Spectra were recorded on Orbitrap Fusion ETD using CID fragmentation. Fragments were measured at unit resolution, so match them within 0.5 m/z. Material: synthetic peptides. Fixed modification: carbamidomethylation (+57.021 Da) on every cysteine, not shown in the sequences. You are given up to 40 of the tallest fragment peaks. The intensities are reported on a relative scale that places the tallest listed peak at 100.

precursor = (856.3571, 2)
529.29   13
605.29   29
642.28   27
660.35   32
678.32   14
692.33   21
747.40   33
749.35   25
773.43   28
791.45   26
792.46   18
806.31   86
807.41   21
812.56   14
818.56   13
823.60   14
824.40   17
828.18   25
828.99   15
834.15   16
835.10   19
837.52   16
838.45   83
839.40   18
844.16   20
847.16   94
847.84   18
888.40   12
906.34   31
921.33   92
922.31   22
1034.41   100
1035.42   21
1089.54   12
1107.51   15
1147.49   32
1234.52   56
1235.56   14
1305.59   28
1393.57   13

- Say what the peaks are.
  y6 = 605.29; y7 = 692.33; y8 = 749.35; y9 = 806.31; y10 = 921.33; y11 = 1034.41; y12 = 1147.49; y13 = 1234.52; y14 = 1305.59; y16++ = 747.40; b7 = 678.32; b8 = 791.45; b9 = 906.34; b12 = 1107.51; b16 = 1393.57; b7-H2O = 660.35; b8-H2O = 773.43; b9-H2O = 888.40; b12-H2O = 1089.54; precursor-H2O++ = 847.16; y9 M+1 = 807.41; y10 M+1 = 922.31; y11 M+1 = 1035.42; y13 M+1 = 1235.56

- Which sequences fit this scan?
  SMGMASLLDGGSGGGDYH (almost certain)

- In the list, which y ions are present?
  y6, y7, y8, y9, y10, y11, y12, y13, y14 and y16.